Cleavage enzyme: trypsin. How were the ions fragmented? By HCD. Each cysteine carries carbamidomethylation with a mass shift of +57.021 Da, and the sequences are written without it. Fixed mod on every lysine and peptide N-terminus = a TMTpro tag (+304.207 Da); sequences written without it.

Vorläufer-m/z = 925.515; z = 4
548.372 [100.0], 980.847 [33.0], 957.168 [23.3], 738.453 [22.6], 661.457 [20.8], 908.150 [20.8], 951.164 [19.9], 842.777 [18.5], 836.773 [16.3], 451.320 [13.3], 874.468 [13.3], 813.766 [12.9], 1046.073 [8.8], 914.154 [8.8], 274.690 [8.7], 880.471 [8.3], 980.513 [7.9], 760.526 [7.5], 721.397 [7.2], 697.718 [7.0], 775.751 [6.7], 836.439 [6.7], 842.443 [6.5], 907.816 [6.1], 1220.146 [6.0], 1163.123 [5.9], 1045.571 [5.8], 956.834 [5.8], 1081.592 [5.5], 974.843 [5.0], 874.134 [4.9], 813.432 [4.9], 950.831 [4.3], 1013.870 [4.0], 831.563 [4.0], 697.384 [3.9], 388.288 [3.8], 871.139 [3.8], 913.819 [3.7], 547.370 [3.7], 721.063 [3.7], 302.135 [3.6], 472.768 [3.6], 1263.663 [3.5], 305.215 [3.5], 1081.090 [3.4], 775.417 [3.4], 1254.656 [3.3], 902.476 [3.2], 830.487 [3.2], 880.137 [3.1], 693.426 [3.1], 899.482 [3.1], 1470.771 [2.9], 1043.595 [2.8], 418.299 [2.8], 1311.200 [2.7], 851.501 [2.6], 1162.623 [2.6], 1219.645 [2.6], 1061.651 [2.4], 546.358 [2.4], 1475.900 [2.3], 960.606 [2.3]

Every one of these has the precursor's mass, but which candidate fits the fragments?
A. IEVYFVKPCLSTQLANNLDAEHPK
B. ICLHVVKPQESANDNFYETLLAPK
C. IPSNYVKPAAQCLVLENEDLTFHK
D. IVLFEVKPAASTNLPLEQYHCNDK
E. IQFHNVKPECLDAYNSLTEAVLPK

It's E: IQFHNVKPECLDAYNSLTEAVLPK.

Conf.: 99%
Fragment annotation:
  274.69 y2²⁺
  302.14 int TEA
  305.22 whole tag
  418.30 b1
  451.32 y1
  472.77 b5²⁺
  546.36 b2
  548.37 y2
  661.46 y3
  693.43 b3
  697.38 b12³⁺
  697.72 b12³⁺ M+1
  721.06 b13³⁺
  721.40 b13³⁺ M+1
  738.45 b7²⁺
  760.53 y4
  775.42 b14³⁺
  775.75 b14³⁺ M+1
  813.43 b15³⁺
  813.77 b15³⁺ M+1
  830.49 b4
  831.56 y5
  842.44 b16³⁺
  842.78 b16³⁺ M+1
  851.50 b9²⁺
  880.14 b17³⁺
  880.47 b17³⁺ M+1
  913.82 b18³⁺
  914.15 b18³⁺ M+1
  956.83 b19³⁺
  960.61 y6
  980.51 b20³⁺
  1043.60 b6
  1045.57 b12²⁺
  1046.07 b12²⁺ M+1
  1061.65 y7
  1081.09 b13²⁺
  1081.59 b13²⁺ M+1
  1162.62 b14²⁺
  1163.12 b14²⁺ M+1
  1219.65 b15²⁺
  1220.15 b15²⁺ M+1
  1254.66 b16-NH3²⁺
  1311.20 b17-NH3²⁺
  1475.90 b7